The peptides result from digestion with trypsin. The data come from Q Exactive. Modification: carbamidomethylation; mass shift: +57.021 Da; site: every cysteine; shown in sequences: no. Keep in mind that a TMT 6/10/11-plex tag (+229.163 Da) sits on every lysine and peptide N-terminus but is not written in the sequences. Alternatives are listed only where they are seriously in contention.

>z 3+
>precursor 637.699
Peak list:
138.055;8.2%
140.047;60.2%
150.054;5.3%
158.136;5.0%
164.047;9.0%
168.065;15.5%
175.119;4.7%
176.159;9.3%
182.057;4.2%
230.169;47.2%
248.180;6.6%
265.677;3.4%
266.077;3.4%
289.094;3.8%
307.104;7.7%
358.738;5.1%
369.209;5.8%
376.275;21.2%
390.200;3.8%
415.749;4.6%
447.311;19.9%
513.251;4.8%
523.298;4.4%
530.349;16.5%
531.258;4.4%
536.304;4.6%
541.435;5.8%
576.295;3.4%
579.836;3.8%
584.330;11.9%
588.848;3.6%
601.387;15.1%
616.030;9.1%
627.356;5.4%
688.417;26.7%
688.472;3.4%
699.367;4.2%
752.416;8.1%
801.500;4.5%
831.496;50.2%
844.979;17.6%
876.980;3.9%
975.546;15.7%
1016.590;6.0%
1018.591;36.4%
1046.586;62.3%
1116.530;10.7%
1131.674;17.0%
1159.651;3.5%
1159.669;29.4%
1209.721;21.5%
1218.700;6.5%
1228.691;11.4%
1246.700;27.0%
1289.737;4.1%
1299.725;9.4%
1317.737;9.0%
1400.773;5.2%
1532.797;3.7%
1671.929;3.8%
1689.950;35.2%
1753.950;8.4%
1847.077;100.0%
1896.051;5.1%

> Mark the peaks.
376.28: y1 +K; 447.31: y2 +A; 752.42: y5 +SAM(+15.99); 358.74: b2²⁺ +KE; 831.50: b3 +D; 975.55: b5 +SG; 1046.59: b6 +A; 1159.67: b7 +I; 1246.70: b8 +S; 1317.74: b9 +A; 530.35: y3-CH4SO; 601.39: y4-CH4SO; 688.42: y5-CH4SO; 801.50: y6-CH4SO; 1016.59: y9-CH4SO; 1228.69: b8-H2O; 1299.73: b9-H2O; 1400.77: b10-CH4SO; 688.47: a2; 1018.59: a6; 1131.67: a7; 1218.70: a8; 1289.74: a9; 230.17: whole tag

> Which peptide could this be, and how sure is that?
KEDSGAISAM(+15.99)AK (0.99)

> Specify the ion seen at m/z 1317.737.
m/z: 1317.737 | Ion: b9 | Description: the first 9 residues (KEDSGAISA), charge 1+

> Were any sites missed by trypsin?
Cleavage was missed after K1, for a total of 1.

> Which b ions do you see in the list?
b2, b3, b5, b6, b7, b8 and b9.